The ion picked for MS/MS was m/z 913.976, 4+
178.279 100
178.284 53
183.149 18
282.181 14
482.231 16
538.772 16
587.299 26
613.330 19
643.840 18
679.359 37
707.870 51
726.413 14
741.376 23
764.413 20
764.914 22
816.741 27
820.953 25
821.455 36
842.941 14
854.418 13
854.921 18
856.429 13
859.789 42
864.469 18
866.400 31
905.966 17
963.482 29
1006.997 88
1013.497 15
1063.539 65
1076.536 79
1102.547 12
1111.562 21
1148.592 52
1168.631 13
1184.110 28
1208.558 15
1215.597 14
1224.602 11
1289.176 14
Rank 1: NGEELHSVPLPIAGLLSDQSAEQVNQSLLTLHDK
Conf.: 90%
Mods: none
Molecular formula: C158H258N44O55
Backbone bonds with an ion: 14 of 33
Protein's organism: Bacillus subtilis
Precursor neutral mass: 3651.875 Da
Residues the ladder does not order: N1-V8, Q19-V24, N25-L28, T30-K34
Ion assignments:
178.279 100 unknown
178.284 53 unknown
183.149 18 unknown
282.181 14 int. PIA
482.231 16 b9++
538.772 16 b10++
587.299 26 b11++
613.330 19 y5
643.840 18 b12++
679.359 37 b13++
707.870 51 b14++
726.413 14 y6
741.376 23 unknown
764.413 20 b15++
764.914 22 b15++ M+1
816.741 27 unknown
820.953 25 b16++
821.455 36 b16++ M+1
842.941 14 unknown
854.418 13 unknown
854.921 18 unknown
856.429 13 unknown
859.789 42 y24+++
864.469 18 b17++
866.400 31 b8
905.966 17 y16++
963.482 29 y17++
1006.997 88 y18++
1013.497 15 unknown
1063.539 65 y19++
1076.536 79 b10
1102.547 12 unknown
1111.562 21 y20-NH3++
1148.592 52 y21++
1168.631 13 y10
1184.110 28 y22++
1208.558 15 unknown
1215.597 14 unknown
1224.602 11 unknown
1289.176 14 y24++

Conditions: The sample comes from Bacillus subtilis subsp. subtilis str. 168. The sample: strain: 168; material: cells, soluble proteome; treatment: in-cell crosslinking with DSSO; extract: crosslinked peptides enriched by cation exchange and size exclusion chromatography. Protease: trypsin. Analysis was carried out on Orbitrap Fusion Lumos.